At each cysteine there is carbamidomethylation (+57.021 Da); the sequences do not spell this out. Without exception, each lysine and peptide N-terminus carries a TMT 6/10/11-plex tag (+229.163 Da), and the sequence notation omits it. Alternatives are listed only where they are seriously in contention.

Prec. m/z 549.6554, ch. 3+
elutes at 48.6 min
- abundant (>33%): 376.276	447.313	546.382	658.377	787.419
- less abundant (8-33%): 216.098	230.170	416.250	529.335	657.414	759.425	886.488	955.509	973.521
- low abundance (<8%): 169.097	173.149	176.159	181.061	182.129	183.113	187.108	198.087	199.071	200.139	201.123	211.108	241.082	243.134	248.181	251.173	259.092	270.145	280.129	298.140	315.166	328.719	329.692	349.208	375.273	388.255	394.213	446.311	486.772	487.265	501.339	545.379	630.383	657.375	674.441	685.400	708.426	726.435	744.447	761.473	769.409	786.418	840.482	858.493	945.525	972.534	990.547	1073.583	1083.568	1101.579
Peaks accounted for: VS-H2O internal at 169.097; VS internal at 187.108; SQ-H2O internal at 198.087; SQ internal at 216.098; cleaved tag at 230.170; EE-H2O internal at 241.082; LE internal at 243.134; EE internal at 259.092; VSQ internal at 315.166; y1+ at 376.276; a1+ at 388.255; b1+ at 416.250; y2+ at 447.313; a2+ at 501.339; b2+ at 529.335; y3+ at 546.382; a3+ at 630.383; y4-NH3+ at 657.414; b3+ at 658.377; y4+ at 674.441; y5-NH3+ at 744.447; a4+ at 759.425; y5+ at 761.473; b4-H2O+ at 769.409; b4+ at 787.419; a5+ at 858.493; b5+ at 886.488; a6+ at 945.525; b6-H2O+ at 955.509; b6+ at 973.521; a7+ at 1073.583; b7-H2O+ at 1083.568; b7+ at 1101.579
ID: WLEEVSQVAK [0.99]
Modifications: only the fixed ones | Calculated monoisotopic mass: 1645.9445 Da | Mass error: -0.1 ppm | Explained intensity: 89% | Bond coverage: 9 of 9 | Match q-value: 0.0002 | Protein match: Numb-like protein (Numbl, A1L1I3) | Species: Rattus norvegicus | Neutral mass: 1645.944 Da | Residues whose order the peaks leave open: none

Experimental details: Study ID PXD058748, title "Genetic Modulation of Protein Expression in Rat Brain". The sample analysed here came from Rattus norvegicus. Recorded for this sample: material: whole brain. Proteins were subjected to digestion with trypsin. Fragment spectra were generated by HCD and measured on Orbitrap Fusion.